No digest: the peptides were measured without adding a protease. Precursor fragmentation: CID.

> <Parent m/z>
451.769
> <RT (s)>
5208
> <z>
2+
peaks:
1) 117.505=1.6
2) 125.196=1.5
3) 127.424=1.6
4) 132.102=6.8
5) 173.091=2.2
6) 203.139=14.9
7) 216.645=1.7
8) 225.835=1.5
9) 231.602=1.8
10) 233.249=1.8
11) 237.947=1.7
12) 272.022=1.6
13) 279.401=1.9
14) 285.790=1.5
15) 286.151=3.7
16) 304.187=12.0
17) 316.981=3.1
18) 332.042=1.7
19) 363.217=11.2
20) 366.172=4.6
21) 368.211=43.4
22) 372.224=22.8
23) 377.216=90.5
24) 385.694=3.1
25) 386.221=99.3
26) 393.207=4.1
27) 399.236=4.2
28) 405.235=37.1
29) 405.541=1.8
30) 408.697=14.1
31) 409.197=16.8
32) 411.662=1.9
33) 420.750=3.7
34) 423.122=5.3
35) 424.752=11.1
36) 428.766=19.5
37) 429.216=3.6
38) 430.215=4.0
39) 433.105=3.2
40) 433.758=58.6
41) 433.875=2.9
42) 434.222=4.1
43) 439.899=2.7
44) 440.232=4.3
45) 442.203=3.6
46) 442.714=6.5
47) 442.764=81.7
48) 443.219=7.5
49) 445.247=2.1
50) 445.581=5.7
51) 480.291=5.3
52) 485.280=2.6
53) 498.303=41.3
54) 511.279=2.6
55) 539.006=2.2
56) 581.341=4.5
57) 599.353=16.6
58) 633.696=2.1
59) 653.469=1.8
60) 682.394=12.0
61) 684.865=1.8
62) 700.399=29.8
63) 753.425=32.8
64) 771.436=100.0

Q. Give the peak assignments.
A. y1 (132.102), int. TA (173.091), y2 (203.139), b2 (286.151), y3 (304.187), b7-H2O^2 (377.216), b7^2 (386.221), b3 (399.236), y4 (405.235), parent-H2O^2 (442.764), b4-H2O (480.291), b4 (498.303), b5-H2O (581.341), b5 (599.353), b6-H2O (682.394), b6 (700.399), b7-H2O (753.425), b7 (771.436)

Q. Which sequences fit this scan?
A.
* ERLVTTAL | firm

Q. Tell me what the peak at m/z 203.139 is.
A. The ion at m/z 203.139 is y2, corresponding to the last 2 residues (AL), charge 1+.

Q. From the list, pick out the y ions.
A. y1, y2, y3 and y4.

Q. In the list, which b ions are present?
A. b2, b3, b4, b5, b6 and b7.